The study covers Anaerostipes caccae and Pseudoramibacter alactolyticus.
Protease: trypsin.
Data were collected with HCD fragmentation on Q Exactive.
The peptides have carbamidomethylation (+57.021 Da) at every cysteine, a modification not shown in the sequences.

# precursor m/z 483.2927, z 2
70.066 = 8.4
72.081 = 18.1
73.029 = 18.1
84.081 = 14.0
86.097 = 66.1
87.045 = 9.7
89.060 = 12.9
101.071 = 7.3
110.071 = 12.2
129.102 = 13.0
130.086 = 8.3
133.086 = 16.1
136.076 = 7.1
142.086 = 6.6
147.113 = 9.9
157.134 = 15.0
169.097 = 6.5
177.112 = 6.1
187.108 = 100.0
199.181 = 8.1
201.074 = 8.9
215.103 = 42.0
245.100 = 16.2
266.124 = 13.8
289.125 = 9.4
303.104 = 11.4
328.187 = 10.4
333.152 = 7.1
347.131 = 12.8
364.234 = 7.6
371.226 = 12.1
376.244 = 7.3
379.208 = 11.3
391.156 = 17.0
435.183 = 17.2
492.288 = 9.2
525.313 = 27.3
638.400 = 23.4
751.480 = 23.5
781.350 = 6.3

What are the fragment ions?
72.081 (V immonium), 84.081 (K-NH3 immonium), 86.097 (L/I immonium), 101.071 (Q immonium), 110.071 (H immonium), 129.102 (y1-H2O), 130.086 (y1-NH3), 147.113 (y1), 187.108 (a2), 215.103 (b2), 266.124 (internal HQ), 328.187 (b3), 364.234 (internal LLH), 371.226 (y3-NH3), 376.244 (y6++), 379.208 (internal LHQ), 525.313 (y4), 638.400 (y5), 751.480 (y6)

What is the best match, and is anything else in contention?
DVLLHQLK (probable)

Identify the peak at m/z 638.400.
The m/z 638.400 peak is y5, meaning the last 5 residues (LHQLK), charge 1+.

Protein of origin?
Oxidoreductase NAD-binding domain protein (HMP0721_1770, E6MID5, Pseudoramibacter alactolyticus), residues 82 to 89.

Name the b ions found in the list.
b2 and b3.